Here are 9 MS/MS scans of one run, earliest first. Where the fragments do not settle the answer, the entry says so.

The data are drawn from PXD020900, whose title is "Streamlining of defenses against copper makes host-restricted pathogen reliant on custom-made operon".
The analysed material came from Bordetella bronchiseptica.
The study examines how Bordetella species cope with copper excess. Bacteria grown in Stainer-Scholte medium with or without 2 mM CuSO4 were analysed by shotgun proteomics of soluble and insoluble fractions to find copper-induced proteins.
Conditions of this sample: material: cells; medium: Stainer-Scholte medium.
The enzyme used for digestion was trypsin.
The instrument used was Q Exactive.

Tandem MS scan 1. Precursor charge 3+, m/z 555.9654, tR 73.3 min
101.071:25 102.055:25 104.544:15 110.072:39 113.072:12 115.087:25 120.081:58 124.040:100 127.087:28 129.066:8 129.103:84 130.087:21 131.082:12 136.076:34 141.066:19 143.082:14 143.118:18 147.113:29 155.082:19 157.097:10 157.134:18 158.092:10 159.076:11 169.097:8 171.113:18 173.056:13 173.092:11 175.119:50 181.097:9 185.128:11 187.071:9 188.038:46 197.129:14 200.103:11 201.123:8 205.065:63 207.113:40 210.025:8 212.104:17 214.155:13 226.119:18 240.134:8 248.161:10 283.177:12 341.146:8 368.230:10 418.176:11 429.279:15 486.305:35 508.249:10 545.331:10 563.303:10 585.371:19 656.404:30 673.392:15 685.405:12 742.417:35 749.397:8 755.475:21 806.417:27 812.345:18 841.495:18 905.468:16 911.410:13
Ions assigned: -
Peptide call: no confident match

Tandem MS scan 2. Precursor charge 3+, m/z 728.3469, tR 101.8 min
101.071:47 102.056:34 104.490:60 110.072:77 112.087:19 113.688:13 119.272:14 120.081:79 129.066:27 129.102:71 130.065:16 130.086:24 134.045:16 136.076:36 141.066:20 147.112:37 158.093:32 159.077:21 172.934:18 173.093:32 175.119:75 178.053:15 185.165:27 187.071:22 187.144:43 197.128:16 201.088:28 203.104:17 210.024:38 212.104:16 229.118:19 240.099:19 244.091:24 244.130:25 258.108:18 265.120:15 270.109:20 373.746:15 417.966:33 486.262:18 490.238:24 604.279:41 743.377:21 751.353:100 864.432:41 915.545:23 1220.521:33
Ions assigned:
mz,ion
175.12,y1+ +R
490.24,y5+
604.28,y6+ +N
751.35,y7+ +F
864.43,y8+ +I
159.08,b2+ +AS
743.38,b7+
1220.52,b11+
158.09,y1-NH3+
141.07,b2-H2O+
270.11,b3-H2O+
101.07,imm Q
102.06,imm E
112.09,imm R-NH3
120.08,imm F
Peptide call: ASELRGESM(ox)QDVIFNGSGNR, high, 90%
Calculated mass: 2182.0073 Da; Explained intensity: 41%; Source protein: Chromosome partition protein Smc (smc, A0ABR4RM07)

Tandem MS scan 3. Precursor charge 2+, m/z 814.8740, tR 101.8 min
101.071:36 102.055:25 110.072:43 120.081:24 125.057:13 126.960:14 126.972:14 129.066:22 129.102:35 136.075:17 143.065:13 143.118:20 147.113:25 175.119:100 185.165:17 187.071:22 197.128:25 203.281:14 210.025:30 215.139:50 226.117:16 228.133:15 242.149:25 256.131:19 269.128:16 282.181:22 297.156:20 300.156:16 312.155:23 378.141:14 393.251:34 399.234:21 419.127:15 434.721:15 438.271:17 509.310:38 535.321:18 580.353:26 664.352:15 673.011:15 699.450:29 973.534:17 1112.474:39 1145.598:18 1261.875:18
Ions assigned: -
Peptide call: unknown

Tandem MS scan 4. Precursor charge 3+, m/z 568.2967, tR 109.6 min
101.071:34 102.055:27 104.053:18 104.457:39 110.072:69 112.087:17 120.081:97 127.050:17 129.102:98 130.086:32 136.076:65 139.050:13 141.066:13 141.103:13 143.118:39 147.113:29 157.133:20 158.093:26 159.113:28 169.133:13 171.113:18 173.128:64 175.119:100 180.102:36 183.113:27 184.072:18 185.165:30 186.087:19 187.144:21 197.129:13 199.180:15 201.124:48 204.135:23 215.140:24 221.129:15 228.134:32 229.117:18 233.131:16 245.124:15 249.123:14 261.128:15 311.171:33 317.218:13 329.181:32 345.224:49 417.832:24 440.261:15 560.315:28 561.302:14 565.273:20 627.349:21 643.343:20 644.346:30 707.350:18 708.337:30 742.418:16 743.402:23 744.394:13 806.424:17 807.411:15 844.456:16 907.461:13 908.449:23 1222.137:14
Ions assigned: -
Peptide call: not identified

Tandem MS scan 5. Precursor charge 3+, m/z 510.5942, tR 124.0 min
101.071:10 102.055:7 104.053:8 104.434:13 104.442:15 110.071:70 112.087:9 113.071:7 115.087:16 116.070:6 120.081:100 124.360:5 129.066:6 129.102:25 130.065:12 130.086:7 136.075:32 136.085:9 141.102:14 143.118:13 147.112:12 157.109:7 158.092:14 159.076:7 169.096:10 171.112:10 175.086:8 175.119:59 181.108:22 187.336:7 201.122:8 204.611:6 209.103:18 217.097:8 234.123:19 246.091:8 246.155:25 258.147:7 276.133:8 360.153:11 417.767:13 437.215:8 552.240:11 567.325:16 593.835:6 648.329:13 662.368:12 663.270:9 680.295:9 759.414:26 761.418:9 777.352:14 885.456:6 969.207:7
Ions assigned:
mz,ion
175.12,y1+ +R
437.22,y3+ +FD
552.24,y4+ +D
680.30,y5+ +Q
777.35,y6+ +P
567.33,b5+
157.11,y1-H2O+
158.09,y1-NH3+
663.27,y5-NH3+
101.07,imm Q
102.06,imm E
112.09,imm R-NH3
120.08,imm F
Peptide call: ARLPEVSPQDFDR, high, 95%
Calculated mass: 1528.7634 Da; Explained intensity: 33%; Source protein: NAD(P)H binding domain of trans-2-enoyl-CoA reductase (L490_2504, A0ABR4REE2)

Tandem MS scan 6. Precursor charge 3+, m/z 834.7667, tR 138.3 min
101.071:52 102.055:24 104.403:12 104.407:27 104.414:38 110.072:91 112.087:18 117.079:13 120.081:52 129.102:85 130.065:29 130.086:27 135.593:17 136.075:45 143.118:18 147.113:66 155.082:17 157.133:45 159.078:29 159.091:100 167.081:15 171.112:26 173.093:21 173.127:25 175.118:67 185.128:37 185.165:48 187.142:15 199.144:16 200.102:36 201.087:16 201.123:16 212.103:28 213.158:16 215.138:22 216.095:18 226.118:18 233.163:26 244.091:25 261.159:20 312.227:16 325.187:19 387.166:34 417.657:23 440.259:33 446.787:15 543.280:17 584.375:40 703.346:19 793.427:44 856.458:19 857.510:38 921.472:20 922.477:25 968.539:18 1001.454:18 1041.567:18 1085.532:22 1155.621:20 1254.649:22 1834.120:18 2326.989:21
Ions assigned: -
Peptide call: none found

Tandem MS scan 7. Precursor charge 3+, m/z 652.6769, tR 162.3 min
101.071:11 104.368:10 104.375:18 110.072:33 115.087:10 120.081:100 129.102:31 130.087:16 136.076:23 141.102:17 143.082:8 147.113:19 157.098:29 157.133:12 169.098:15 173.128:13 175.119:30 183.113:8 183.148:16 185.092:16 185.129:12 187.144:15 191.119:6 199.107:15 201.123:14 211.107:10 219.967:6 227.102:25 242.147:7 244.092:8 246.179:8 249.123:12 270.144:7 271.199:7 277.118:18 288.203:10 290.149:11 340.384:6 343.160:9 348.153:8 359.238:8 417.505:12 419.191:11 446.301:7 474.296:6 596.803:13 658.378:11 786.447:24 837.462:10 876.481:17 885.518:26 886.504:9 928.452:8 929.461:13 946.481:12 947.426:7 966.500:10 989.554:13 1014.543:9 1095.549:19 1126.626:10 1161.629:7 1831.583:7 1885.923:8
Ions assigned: -
Peptide call: none found

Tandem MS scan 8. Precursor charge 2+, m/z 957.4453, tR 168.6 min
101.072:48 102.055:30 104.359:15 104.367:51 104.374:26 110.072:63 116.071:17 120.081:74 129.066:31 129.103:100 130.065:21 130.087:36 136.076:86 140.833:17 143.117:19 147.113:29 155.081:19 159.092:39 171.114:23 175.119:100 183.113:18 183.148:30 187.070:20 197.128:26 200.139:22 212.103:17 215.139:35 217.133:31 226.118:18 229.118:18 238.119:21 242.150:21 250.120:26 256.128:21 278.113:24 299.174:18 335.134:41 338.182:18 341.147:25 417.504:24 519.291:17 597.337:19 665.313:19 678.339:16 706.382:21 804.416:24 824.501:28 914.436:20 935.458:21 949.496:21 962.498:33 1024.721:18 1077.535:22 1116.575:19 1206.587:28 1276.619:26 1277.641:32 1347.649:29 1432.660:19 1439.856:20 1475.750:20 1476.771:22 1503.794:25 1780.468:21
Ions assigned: -
Peptide call: not identified

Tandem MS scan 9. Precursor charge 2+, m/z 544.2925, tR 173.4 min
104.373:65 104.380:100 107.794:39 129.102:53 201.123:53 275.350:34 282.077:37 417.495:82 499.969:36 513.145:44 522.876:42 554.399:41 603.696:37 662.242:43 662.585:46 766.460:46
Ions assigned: -
Peptide call: unassigned